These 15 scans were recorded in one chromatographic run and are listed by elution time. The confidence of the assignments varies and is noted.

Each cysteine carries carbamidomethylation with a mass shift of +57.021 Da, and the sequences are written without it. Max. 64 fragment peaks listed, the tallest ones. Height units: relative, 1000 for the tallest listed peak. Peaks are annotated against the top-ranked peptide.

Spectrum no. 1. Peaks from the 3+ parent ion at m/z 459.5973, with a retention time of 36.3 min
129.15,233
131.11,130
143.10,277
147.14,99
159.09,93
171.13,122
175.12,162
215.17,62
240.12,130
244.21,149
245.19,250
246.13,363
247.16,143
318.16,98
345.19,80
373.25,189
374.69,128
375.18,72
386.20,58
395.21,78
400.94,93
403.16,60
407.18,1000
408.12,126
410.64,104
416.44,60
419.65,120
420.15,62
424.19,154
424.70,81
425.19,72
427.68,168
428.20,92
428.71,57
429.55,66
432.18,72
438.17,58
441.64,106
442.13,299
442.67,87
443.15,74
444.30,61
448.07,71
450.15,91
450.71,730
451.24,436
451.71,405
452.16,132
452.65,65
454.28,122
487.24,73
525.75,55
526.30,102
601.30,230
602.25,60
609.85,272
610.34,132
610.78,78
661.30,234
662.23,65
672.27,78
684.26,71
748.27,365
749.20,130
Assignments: -
Potential peptides: no reliable match

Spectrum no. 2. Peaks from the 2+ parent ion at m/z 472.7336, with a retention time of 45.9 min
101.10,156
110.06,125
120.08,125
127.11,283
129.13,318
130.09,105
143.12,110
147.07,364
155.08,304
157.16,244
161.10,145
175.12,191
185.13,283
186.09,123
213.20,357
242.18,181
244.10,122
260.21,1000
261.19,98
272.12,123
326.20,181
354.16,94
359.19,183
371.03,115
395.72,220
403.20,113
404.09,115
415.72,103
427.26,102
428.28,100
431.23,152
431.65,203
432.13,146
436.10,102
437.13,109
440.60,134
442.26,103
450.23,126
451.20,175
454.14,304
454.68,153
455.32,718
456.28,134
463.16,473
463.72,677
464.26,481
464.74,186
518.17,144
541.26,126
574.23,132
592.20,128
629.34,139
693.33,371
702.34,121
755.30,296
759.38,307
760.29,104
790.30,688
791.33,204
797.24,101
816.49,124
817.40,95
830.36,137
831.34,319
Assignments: -
Potential peptides: unknown

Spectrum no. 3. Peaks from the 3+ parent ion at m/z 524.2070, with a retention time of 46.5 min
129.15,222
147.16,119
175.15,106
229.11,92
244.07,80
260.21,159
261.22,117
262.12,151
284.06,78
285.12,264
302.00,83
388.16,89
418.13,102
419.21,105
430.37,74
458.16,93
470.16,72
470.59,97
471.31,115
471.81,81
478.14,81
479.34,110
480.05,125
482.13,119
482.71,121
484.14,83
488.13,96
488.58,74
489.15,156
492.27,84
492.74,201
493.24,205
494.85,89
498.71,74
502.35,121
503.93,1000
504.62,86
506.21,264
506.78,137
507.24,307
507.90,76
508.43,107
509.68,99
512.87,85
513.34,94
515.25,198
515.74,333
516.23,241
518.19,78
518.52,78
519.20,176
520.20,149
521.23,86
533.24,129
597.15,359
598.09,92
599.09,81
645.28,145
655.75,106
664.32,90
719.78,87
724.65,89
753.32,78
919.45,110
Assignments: -
Potential peptides: unidentified

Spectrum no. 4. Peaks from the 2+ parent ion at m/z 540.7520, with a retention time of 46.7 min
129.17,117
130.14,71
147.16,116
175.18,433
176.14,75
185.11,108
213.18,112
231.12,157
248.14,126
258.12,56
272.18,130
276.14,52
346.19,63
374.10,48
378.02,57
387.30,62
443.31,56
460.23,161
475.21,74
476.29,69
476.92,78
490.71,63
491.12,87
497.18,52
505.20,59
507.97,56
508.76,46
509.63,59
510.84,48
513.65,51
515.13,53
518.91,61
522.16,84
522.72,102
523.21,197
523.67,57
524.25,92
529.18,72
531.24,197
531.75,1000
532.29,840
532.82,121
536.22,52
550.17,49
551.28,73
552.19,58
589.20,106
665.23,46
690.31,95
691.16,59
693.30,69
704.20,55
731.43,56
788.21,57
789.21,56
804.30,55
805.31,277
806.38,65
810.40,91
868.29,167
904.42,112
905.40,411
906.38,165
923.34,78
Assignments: 147.16 = y(1), 346.19 = y(3), 460.23 = y(4), 231.12 = y(4)^2, 589.20 = y(5), 690.31 = y(6), 805.31 = y(7), 276.14 = b(2), 129.17 = y(1)-H2O, 374.10 = b(3)-NH3, 475.21 = b(4)-NH3, 248.14 = a(2), 531.75 = precursor-H2O^2
Potential peptides:
- QFDTENAQK 0.99
Elemental formula: C45H69N13O18
Share of listed intensity explained: 30%
Order not shown by the fragments: Q1-F2, A7-Q8

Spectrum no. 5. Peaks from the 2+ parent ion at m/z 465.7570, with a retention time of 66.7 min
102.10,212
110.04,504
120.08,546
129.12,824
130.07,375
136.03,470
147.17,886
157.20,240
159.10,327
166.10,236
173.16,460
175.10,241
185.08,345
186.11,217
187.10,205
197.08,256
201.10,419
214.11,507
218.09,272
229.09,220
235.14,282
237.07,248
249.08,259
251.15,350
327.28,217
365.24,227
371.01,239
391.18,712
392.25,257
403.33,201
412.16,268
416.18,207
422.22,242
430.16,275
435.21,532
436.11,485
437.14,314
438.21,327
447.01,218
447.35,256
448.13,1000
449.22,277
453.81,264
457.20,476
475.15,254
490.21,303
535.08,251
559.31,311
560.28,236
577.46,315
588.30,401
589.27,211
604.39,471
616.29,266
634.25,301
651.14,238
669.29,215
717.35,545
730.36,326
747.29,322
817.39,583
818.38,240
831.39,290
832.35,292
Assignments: 147.17 = y(1), 391.18 = y(3), 490.21 = y(4), 604.39 = y(5), 717.35 = y(6), 831.39 = y(7), 416.18 = y(7)^2, 214.11 = b(2), 327.28 = b(3), 129.12 = y(1)-H2O, 197.08 = b(2)-NH3, 392.25 = y(3) isotope
Potential peptides:
- VNINVPM(ox)K 0.95
Elemental formula: C40H71N11O12S
Share of listed intensity explained: 25%
Order not shown by the fragments: P6-M7

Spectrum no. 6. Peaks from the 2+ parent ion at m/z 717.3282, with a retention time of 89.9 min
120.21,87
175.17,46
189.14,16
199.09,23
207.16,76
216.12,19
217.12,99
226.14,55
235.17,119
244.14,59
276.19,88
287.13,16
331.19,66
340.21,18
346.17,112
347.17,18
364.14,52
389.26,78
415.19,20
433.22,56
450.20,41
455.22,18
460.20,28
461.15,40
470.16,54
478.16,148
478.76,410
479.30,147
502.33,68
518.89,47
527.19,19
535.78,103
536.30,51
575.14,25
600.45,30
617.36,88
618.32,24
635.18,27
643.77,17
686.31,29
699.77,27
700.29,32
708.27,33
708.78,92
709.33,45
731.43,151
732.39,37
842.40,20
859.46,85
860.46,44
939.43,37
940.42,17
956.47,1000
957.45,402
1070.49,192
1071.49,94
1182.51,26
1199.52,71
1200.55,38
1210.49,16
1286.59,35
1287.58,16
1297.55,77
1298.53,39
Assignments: -
Potential peptides: none found

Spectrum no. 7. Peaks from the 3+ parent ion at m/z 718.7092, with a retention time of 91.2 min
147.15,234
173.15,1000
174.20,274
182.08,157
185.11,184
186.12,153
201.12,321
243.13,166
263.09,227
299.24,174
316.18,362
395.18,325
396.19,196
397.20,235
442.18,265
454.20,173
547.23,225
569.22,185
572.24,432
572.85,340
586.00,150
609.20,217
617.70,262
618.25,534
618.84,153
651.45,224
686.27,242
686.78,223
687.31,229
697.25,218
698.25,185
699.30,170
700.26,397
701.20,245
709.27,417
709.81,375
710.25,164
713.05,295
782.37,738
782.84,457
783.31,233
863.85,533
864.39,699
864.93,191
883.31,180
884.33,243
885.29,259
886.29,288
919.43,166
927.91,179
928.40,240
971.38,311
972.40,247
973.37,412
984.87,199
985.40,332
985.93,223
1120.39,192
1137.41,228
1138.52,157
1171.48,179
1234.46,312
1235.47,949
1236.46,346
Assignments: -
Potential peptides: none found

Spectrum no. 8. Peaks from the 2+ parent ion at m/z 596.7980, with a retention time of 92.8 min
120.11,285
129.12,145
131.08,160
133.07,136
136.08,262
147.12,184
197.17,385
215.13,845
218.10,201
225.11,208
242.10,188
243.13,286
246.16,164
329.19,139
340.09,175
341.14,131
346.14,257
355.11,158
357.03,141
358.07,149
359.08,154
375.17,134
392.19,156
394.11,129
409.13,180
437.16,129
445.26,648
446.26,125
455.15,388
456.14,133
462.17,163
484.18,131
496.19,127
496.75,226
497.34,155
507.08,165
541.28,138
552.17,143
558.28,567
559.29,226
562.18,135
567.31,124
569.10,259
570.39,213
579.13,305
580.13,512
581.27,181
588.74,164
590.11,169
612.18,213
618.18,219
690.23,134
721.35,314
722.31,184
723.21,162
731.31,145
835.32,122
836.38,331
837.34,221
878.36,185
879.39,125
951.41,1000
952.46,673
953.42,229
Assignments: 147.12 = y(1), 246.16 = y(2), 375.17 = y(3), 721.35 = y(6), 836.38 = y(7), 951.41 = y(8), 242.10 = b(2), 357.03 = b(3), 690.23 = b(6), 129.12 = y(1)-H2O, 225.11 = b(2)-NH3, 340.09 = b(3)-NH3, 455.15 = b(4)-NH3, 329.19 = a(3), 456.14 = b(4)-NH3 isotope, 722.31 = y(6) isotope, 837.34 = y(7) isotope, 952.46 = y(8) isotope
Potential peptides:
- QLDDAM(ox)KEVK 0.85
Elemental formula: C49H85N13O19S
Share of listed intensity explained: 32%
Order not shown by the fragments: Q1-L2, A5-M6

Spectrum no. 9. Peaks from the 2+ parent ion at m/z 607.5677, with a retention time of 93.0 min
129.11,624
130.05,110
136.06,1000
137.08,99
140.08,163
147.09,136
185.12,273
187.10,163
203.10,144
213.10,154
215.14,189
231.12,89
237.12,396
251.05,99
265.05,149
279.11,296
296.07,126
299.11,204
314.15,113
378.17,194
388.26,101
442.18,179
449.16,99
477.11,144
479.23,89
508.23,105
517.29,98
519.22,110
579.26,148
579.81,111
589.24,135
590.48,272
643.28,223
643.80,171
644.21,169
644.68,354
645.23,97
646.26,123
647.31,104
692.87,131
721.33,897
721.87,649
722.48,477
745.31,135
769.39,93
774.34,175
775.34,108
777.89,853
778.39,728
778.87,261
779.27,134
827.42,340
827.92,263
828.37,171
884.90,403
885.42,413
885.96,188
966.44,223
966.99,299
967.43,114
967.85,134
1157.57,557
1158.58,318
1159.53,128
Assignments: -
Potential peptides: unidentified

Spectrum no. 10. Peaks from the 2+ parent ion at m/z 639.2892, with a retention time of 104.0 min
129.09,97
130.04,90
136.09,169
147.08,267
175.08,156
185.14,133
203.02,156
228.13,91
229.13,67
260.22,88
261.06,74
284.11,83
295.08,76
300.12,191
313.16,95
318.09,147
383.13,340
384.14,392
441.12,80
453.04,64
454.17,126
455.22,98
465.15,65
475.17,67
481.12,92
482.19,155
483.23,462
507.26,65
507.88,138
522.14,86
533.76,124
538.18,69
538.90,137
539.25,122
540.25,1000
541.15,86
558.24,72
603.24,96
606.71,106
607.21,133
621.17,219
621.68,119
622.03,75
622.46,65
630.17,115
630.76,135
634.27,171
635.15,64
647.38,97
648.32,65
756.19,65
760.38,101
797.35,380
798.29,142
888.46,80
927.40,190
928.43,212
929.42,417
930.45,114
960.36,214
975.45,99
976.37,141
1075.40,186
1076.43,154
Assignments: 147.08 = y(1), 260.22 = y(2), 634.27 = y(5), 797.35 = y(6), 960.36 = y(7), 1075.40 = y(8), 538.18 = y(8)^2, 203.02 = b(2), 318.09 = b(3), 481.12 = b(4), 129.09 = y(1)-H2O, 300.12 = b(3)-H2O, 175.08 = a(2), 453.04 = a(4), 630.17 = precursor-H2O^2, 136.09 = Y immonium, 635.15 = y(5) isotope, 798.29 = y(6) isotope, 1076.43 = y(8) isotope
Potential peptides:
- DSDYYNM(ox)LLK 0.90
Elemental formula: C56H84N12O20S
Share of listed intensity explained: 30%
Order not shown by the fragments: D1-S2, N6-L8

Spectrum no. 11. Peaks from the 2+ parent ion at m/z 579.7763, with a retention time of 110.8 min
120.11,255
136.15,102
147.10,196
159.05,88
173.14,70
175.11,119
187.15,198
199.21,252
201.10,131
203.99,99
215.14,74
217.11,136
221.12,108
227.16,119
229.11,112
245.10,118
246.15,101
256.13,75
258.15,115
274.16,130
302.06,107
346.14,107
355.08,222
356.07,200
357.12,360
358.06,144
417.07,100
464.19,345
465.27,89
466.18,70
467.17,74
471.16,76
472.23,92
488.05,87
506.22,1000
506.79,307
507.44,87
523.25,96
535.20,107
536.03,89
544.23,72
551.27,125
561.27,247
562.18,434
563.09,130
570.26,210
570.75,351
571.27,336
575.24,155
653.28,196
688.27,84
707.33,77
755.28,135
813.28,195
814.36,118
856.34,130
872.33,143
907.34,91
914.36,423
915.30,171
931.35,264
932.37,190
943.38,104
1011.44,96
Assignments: 175.11 = y(1), 506.22 = y(4), 813.28 = y(6), 914.36 = y(7), 1011.44 = y(8), 245.10 = b(2), 346.14 = b(3), 227.16 = b(2)-H2O, 488.05 = b(4)-H2O, 217.11 = a(2), 653.28 = y(5) or b(5), 570.75 = precursor-H2O^2, 814.36 = y(6) isotope, 915.30 = y(7) isotope
Potential peptides:
- FPTCFPSFR 0.75

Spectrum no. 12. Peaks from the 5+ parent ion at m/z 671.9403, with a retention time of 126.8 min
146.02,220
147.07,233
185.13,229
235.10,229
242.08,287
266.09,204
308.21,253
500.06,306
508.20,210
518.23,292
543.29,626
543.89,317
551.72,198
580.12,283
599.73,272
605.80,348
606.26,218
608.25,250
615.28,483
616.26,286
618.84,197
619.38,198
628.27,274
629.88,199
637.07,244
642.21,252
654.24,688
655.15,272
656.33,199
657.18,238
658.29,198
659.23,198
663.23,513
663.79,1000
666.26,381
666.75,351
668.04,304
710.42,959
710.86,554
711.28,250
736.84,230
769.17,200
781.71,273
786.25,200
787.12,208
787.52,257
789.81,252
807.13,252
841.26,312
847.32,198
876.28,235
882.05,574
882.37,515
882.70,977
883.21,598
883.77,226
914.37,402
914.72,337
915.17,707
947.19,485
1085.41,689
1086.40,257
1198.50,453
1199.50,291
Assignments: -
Potential peptides: none found

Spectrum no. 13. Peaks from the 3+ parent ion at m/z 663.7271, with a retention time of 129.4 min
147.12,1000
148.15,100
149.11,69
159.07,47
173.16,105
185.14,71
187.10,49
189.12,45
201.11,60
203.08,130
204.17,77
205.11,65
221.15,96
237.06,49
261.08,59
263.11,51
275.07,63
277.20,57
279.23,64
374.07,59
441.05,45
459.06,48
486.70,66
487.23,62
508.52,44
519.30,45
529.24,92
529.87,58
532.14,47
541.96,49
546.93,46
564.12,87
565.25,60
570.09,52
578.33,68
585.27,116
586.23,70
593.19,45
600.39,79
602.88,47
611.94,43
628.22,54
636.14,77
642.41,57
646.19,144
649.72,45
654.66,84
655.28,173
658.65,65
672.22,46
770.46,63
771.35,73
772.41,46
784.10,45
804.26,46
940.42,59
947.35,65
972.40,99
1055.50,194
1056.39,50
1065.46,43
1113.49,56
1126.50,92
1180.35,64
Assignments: 203.08 = b(2), 642.41 = b(13)^2, 185.14 = b(2)-H2O, 1055.50 = b(11)-H2O, 1056.39 = b(11)-H2O isotope
Potential peptides:
- DSVLAGLKAAFPLLYVRR 0.45

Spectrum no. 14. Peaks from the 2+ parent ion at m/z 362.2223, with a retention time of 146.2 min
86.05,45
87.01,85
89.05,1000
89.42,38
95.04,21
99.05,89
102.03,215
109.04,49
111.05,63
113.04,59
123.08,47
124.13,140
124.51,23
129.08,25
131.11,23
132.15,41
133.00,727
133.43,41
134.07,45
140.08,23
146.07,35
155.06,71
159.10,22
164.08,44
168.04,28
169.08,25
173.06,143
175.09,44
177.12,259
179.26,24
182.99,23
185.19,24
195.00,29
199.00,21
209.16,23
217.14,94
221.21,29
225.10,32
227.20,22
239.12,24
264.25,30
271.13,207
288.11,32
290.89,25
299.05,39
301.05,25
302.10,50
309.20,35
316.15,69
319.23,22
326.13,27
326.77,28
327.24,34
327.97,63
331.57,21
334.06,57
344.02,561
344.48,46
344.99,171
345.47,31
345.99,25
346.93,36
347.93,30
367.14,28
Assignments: -
Potential peptides: unassigned

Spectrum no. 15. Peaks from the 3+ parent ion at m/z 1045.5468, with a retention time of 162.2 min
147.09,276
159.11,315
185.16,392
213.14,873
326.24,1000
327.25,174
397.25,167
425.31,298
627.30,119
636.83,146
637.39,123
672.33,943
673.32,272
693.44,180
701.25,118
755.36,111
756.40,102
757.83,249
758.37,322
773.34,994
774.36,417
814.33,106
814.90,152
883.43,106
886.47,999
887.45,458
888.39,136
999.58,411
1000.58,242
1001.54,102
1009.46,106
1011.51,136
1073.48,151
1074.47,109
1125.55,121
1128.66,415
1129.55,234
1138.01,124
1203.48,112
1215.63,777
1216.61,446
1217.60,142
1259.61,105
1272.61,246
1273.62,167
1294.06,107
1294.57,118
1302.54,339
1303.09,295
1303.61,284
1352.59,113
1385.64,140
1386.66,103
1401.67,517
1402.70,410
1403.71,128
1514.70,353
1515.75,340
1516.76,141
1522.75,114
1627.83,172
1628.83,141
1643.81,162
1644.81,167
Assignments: -
Potential peptides: no peptide assigned

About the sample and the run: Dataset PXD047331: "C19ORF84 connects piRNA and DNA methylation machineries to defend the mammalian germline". Species sampled: Mus musculus. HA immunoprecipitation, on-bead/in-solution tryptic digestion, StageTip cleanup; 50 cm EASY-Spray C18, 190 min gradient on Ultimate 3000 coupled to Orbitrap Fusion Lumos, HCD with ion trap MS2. The digest was prepared with trypsin. For these measurements the instrument was Orbitrap Fusion Lumos and fragmentation was done by HCD. Expect fragment mass errors of up to 0.5 m/z.